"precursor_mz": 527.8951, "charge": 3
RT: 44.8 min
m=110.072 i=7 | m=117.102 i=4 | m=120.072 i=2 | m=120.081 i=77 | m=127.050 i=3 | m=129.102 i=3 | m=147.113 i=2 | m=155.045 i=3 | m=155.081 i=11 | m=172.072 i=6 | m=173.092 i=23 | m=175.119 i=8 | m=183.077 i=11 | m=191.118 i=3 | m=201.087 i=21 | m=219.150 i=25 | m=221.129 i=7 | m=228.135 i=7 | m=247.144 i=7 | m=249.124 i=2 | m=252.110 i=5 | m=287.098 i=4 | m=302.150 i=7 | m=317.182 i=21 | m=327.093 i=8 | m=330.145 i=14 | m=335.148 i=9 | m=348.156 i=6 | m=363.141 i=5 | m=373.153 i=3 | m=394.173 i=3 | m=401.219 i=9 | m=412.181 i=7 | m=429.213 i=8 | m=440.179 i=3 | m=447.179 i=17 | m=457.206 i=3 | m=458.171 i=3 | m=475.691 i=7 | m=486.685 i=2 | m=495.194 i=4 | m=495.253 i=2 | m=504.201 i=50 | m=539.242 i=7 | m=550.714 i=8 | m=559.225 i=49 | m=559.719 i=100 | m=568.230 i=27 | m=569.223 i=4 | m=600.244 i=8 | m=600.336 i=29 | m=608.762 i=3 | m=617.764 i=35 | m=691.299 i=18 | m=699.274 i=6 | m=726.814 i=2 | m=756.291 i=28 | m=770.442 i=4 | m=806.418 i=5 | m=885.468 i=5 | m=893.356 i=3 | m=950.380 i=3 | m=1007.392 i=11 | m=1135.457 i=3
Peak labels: 110.07 imm. H, 120.08 imm. F, 173.09 a2, 175.12 y1, 183.08 b2-H2O, 201.09 b2, 219.15 internal FV-CO, 228.14 internal VQ, 247.14 internal FV, 252.11 internal GGH, 330.15 b3-H2O, 335.15 y2, 348.16 b3, 412.18 y11+++, 429.21 b4-H2O, 447.18 y7++, 475.69 y8++, 504.20 y9++, 539.24 y4, 559.72 y10-NH3++, 568.23 y10++, 617.76 y11++, 691.30 y12++, 699.27 y5, 726.81 y13++, 756.29 y6, 893.36 y7, 950.38 y8, 1007.39 y9, 1135.46 y10
Best match: EAFVQGGHGC[Carbamidomethyl]GFC[Carbamidomethyl]R - near certain, 99%
Modifications: carbamidomethylation on C10 and carbamidomethylation on C13
Calculated monoisotopic mass: 1580.6613 Da
Error: +1.4 ppm
Matched intensity: 70%
Bond coverage: 12 of 13
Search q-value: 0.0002
Neutral mass: 1580.663 Da
Stretches of unproven order: G11-F12

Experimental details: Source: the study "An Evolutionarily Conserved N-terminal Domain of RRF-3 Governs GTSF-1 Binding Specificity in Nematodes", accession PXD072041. The study covers Caenorhabditis briggsae and Pristionchus pacificus. The sample: material: whole animals (gravid adults); genotype: wild type; treatment: IgG control (rabbit IgG); time: adult; extract: immunoprecipitation. The proteins were cleaved with trypsin. MS2 spectra: HCD, acquired on Q Exactive Plus.